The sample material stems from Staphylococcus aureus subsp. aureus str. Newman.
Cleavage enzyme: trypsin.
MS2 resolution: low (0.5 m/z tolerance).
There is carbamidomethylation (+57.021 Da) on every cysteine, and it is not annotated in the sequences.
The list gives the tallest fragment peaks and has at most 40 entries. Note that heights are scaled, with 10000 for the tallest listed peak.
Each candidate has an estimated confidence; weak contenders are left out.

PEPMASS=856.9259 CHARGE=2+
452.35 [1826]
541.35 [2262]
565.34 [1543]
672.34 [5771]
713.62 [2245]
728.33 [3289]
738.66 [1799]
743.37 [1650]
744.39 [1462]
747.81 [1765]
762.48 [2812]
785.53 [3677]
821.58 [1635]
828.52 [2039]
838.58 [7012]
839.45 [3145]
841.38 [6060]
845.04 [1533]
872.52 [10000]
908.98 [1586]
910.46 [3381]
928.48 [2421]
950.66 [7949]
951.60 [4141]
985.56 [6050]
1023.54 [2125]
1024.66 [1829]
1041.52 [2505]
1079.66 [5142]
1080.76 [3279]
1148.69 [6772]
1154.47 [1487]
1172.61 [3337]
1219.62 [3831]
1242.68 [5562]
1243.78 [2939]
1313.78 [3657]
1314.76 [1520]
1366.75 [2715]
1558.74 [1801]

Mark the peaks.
{"541.35": "y4+", "672.34": "y5+", "785.53": "y6+", "872.52": "y7+", "985.56": "y8+", "1148.69": "y9+", "1219.62": "y10+", "1366.75": "y11+", "747.81": "y12++", "821.58": "y13++", "565.34": "b5+", "728.33": "b6+", "841.38": "b7+", "928.48": "b8+", "1041.52": "b9+", "1172.61": "b10+", "1558.74": "b13+", "910.46": "b8-H2O+", "1023.54": "b9-H2O+"}

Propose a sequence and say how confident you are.
AFQFAYLSLMQEEK(+8.01), 0.99

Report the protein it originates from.
Uncharacterized protein (NWMN_1606, A0A0H3KH13), residues 60 to 73.